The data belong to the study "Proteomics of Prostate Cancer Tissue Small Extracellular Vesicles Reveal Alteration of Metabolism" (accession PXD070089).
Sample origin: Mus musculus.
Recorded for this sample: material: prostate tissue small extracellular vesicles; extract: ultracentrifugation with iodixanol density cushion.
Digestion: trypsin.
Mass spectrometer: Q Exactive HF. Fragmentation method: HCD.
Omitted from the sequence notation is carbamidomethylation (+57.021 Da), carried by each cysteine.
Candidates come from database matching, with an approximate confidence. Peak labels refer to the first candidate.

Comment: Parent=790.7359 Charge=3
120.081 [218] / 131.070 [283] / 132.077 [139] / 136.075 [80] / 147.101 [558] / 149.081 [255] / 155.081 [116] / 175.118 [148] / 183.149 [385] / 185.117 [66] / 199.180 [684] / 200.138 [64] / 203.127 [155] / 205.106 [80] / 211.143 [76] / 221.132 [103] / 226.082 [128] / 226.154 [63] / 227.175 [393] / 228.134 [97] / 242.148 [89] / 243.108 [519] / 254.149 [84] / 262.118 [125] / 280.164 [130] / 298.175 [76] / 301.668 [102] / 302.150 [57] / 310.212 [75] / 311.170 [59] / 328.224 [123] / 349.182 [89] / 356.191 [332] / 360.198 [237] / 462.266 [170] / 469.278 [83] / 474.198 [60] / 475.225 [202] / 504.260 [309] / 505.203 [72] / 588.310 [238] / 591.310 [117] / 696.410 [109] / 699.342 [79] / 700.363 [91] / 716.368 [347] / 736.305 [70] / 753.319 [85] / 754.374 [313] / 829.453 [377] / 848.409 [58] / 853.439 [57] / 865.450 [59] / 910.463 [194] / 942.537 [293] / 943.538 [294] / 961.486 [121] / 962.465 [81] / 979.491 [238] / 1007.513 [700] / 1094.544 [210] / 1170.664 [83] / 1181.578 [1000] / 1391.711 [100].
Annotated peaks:
* 175.118 = y1 +R
* 349.182 = y3 +SS
* 462.266 = y4 +L
* 591.310 = y5 +E
* 754.374 = y6 +Y
* 853.439 = y7 +V
* 910.463 = y8 +G
* 1007.513 = y9 +P
* 504.260 = y9(2+)
* 1094.544 = y10 +S
* 1181.578 = y11 +S
* 1391.711 = y13 +PI
* 227.175 = b2 +LI
* 328.224 = b3 +T
* 865.450 = b8
* 979.491 = b9 +N
* 310.212 = b3-H2O
* 700.363 = b7-H2O
* 961.486 = b9-H2O
* 962.465 = b9-NH3
* 199.180 = a2
* 155.081 = int PG
* 183.149 = int PI-CO
* 211.143 = int PI
* 254.149 = int PGV
* 262.118 = int FN
* 280.164 = int PIS-H2O
* 298.175 = int PIS
* 120.081 = F immonium
* 136.075 = Y immonium
Interpretation: LITFDGAFNPISSPGVYELSSR
Certainty: 0.99
Chemical formula: C108H164N26O34
Precursor mass error: -1.9 ppm
Share of listed intensity explained: 53%
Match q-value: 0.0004
From protein: Mucin-2 (Fcgbpl1, E9PVG8)
Residues: 2419-2440
Neutral mass: 2369.186 Da